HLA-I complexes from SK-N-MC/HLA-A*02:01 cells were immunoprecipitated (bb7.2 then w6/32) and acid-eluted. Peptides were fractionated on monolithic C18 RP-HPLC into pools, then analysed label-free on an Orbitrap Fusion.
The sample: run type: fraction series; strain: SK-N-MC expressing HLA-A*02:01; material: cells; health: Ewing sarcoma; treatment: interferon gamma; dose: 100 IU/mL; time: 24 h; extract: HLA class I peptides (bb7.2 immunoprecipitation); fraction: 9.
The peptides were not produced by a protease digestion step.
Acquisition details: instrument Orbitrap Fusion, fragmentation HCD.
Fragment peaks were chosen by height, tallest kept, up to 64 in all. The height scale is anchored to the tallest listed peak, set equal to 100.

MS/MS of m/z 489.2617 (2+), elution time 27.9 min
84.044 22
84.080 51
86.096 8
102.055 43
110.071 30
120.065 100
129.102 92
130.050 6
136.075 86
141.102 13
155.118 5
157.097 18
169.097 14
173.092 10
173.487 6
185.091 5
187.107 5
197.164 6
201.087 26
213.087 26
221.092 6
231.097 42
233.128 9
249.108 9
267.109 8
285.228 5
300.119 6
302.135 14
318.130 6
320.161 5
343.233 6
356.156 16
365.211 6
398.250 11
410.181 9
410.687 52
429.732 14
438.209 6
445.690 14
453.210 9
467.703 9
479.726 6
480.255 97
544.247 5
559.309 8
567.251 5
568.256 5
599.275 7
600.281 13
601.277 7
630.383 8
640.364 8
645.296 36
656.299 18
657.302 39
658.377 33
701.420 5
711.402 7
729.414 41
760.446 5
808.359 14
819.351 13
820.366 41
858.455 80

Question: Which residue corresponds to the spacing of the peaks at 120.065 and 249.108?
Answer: Delta = 129.043; match: glutamate (E) (residue mass 129.043).

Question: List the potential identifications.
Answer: KITESVAET (very strong)

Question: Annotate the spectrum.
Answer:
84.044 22 imm(E-18)
84.080 51 imm(K-17)
86.096 8 imm(L/I)
102.055 43 y1-18
110.071 30 none
120.065 100 y1
129.102 92 none
130.050 6 none
136.075 86 none
141.102 13 none
155.118 5 none
157.097 18 none
169.097 14 none
173.092 10 none
173.487 6 none
185.091 5 none
187.107 5 none
197.164 6 none
201.087 26 none
213.087 26 none
221.092 6 none
231.097 42 y2-18
233.128 9 none
249.108 9 y2
267.109 8 none
285.228 5 none
300.119 6 int TES-18
302.135 14 y3-18
318.130 6 int TES
320.161 5 none
343.233 6 b3
356.156 16 none
365.211 6 b7(2+)
398.250 11 none
410.181 9 none
410.687 52 none
429.732 14 b8(2+)
438.209 6 none
445.690 14 none
453.210 9 none
467.703 9 none
479.726 6 none
480.255 97 precursor-18(2+)
544.247 5 none
559.309 8 b5
567.251 5 none
568.256 5 none
599.275 7 none
600.281 13 none
601.277 7 none
630.383 8 a6
640.364 8 b6-18
645.296 36 none
656.299 18 none
657.302 39 none
658.377 33 b6
701.420 5 a7
711.402 7 b7-18
729.414 41 b7
760.446 5 none
808.359 14 none
819.351 13 none
820.366 41 none
858.455 80 b8

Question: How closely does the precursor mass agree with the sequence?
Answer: The mass error is +1.2 ppm, as the calculated m/z is 489.2611.

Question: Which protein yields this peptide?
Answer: Synapse-associated protein 1 (SYAP1, Q96A49), residues 71 to 79.

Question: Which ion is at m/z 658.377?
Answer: Peak at m/z 658.377, assigned b6: the first 6 residues (KITESV), charge 1+.